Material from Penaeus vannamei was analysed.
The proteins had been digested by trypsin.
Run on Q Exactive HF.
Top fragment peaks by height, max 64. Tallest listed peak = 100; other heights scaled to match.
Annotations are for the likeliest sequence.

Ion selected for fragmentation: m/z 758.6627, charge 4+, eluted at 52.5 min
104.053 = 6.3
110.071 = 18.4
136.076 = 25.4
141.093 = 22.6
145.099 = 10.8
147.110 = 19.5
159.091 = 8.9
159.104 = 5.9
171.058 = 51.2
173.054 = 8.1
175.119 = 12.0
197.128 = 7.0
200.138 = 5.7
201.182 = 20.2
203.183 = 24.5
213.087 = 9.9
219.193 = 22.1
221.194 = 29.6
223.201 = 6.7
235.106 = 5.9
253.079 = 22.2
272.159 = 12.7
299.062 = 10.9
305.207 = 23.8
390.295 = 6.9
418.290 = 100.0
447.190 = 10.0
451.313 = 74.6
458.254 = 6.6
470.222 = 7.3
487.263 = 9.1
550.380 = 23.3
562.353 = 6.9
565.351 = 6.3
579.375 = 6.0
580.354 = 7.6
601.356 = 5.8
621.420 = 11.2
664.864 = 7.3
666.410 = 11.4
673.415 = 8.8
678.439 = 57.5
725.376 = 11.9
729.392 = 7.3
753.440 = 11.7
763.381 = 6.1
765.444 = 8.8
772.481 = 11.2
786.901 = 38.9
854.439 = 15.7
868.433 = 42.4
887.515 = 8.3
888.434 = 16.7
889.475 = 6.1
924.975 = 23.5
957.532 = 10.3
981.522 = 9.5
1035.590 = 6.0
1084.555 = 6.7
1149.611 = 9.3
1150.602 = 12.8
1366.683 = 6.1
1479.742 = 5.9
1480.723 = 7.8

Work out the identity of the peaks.
451.31,y1
579.38,y2
666.41,y3
753.44,y4
957.53,y6
664.86,b8^2
729.39,b9^2
786.90,b10^2
868.43,b11^2
924.98,b12^2
981.52,b13^2
562.35,y2-NH3
110.07,imm. H
136.08,imm. Y

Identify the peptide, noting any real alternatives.
[iTRAQ8plex]-QFILQHEQEDYLLIGFSSQK[iTRAQ8plex] (almost certain)

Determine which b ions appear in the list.
b8, b9, b10, b11, b12 and b13.

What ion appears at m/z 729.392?
What appears at m/z 729.392 is b9^2, namely the first 9 residues (QFILQHEQE), charge 2+.

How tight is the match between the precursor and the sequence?
Calc. m/z 758.6642, error -1.9 ppm.

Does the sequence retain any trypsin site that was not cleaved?
None.